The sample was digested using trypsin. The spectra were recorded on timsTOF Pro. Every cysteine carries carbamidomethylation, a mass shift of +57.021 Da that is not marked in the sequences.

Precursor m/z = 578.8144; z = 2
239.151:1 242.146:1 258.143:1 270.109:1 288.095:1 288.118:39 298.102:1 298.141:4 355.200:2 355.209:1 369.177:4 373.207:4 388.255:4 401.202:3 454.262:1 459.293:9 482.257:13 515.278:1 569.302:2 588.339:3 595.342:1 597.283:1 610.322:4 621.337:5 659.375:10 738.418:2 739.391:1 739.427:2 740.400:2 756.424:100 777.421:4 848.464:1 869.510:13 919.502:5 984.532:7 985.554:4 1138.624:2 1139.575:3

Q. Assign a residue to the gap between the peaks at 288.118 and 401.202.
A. The separation is 113.084, consistent with leucine or isoleucine (L/I) at residue mass 113.084.

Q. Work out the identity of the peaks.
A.
388.255  y3 +LQK
459.293  y4 +A
588.339  y5 +E
659.375  y6 +A
756.424  y7 +P
869.510  y8 +L
984.532  y9 +D
288.118  b3 +TAD
401.202  b4 +L
569.302  b6 +PA
258.143  y2-NH3
738.418  y7-H2O
739.391  y7-NH3
270.109  b3-H2O
373.207  a4
298.141  internal-PAE
369.177  internal-PAEA
610.322  internal-PAEALQ

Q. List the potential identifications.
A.
1. TADLPAEALQK, probability 0.99

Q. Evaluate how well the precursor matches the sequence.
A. Referenced to the computed m/z of 578.8141, the error is +0.6 ppm.